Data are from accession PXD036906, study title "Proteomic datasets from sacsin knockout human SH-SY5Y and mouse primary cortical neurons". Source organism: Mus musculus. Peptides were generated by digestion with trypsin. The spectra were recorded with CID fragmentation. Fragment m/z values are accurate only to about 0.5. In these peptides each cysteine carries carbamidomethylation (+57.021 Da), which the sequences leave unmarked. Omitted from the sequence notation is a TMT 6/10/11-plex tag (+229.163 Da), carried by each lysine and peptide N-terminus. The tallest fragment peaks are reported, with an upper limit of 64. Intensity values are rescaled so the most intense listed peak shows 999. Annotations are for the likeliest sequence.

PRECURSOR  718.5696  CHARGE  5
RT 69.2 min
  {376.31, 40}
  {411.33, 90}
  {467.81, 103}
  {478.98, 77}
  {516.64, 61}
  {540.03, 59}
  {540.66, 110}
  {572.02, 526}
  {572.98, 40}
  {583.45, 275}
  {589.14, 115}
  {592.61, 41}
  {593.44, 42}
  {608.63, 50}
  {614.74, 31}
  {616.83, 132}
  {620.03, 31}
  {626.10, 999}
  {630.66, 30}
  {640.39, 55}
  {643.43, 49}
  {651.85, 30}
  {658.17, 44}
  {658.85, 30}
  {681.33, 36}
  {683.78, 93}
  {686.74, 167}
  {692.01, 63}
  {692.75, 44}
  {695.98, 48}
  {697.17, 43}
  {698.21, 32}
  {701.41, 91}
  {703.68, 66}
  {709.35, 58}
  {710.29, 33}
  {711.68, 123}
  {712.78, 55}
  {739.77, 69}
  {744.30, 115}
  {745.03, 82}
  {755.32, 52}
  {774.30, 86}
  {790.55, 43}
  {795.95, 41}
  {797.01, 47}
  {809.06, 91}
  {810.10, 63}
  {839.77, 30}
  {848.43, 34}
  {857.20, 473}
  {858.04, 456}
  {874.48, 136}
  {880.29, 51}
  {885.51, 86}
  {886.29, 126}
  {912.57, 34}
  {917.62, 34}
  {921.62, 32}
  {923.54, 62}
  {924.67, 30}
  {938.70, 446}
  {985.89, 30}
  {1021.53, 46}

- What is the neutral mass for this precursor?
  Computed: 3587.812 Da. Method: (m/z − 1.00728) × 5.

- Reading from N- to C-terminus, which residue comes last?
  That is lysine (K).

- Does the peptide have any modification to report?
  The answer is no.

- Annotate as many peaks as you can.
  y1 = 376.31 | b4++ = 411.33 | b5++ = 467.81 | y13+++ = 572.02 | b13+++ or y3 = 626.10 | b15+++ = 701.41 | y11++ = 744.30 | b10++ = 774.30 | y12++ = 809.06 | y13++ = 857.20 | b12++ = 874.48 | y14++ = 921.62 | b13++ = 938.70 | y16++ = 1021.53

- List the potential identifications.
  YYQHLYSIHLAEQPEDSTMQLADHIK
Certainty: 99%

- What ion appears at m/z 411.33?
  At m/z 411.33 the ion is b4++, which denotes the first 4 residues (YYQH), charge 2+.